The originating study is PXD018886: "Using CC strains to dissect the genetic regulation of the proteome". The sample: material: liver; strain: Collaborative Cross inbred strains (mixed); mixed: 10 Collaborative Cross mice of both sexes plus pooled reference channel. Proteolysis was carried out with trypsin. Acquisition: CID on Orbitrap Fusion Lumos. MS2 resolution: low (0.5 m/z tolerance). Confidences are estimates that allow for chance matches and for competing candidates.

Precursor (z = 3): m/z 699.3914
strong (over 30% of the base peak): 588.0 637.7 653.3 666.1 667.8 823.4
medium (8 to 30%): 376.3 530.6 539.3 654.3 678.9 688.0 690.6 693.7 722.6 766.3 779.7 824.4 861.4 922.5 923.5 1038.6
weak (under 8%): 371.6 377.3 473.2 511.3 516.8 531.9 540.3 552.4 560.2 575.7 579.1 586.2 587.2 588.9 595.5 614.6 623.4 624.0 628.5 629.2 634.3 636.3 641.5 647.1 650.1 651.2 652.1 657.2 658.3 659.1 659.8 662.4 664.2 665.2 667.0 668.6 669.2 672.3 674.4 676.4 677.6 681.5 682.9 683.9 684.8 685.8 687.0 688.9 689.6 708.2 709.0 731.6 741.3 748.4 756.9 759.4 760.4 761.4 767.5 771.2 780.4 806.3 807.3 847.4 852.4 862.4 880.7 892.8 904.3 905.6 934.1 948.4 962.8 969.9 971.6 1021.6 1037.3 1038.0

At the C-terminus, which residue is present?
The residue is lysine (K).

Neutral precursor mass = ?
First m/z − 1.00728, then × 3: 2095.152 Da.

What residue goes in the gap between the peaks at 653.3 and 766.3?
They sit 113.0 apart, and that matches leucine or isoleucine (L/I) (residue mass 113.1).

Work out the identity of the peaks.
376.3 is y1; 539.3 is y2; 653.3 is y3; 766.3 is y4; 823.4 is y5; 511.3 is b3; 759.4 is b5; 530.6 is b7++; 637.7 is b9++; 666.1 is b10++; 722.6 is b11++; 779.7 is b12++; 861.4 is b13++; 588.0 is y8++ or b8++; 922.5 is y6 or b6; 377.3 is y1 iso1; 540.3 is y2 iso1; 654.3 is y3 iso1; 760.4 is b5 iso1; 824.4 is y5 iso1

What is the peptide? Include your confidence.
[TMT6plex]-PAIFTYHDVGLNYK[TMT6plex]
Estimated confidence: 99%